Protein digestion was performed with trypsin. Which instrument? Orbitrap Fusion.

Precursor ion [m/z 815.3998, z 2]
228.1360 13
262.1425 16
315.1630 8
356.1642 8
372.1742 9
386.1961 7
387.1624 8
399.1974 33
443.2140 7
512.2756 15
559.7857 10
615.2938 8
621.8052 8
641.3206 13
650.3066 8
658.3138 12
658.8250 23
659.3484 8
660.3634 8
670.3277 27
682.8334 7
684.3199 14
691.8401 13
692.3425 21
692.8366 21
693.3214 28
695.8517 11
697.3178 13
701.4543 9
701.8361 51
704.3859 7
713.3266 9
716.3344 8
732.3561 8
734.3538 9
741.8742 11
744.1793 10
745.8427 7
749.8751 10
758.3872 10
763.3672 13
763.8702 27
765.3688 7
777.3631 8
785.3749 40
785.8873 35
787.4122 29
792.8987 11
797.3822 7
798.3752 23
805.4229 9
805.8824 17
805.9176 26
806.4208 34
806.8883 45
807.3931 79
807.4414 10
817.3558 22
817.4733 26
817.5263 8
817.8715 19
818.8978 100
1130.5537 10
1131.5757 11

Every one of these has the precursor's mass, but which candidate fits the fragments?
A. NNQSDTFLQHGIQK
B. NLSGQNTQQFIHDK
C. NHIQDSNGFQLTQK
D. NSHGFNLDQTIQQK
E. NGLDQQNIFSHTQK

Choose B, NLSGQNTQQFIHDK. Matched b and y ions stand at 1 for A, 11 for B, 1 for C, 1 for D and 1 for E.

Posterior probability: 99%
Annotated peaks: b2 = 228.1360, y2 = 262.1425, b3 = 315.1630, int SGQN = 387.1624, y3 = 399.1974, y4 = 512.2756, y11^2 = 658.3138, y5 = 659.3484, y12-H2O^2 = 692.8366, y12-NH3^2 = 693.3214, b7-H2O = 697.3178, y12^2 = 701.8361, y13-NH3^2 = 749.8751, y13^2 = 758.3872, y6 = 787.4122, precursor-NH3^2 = 806.8883, precursor-NH3^2+i = 807.3931, y9 = 1130.5537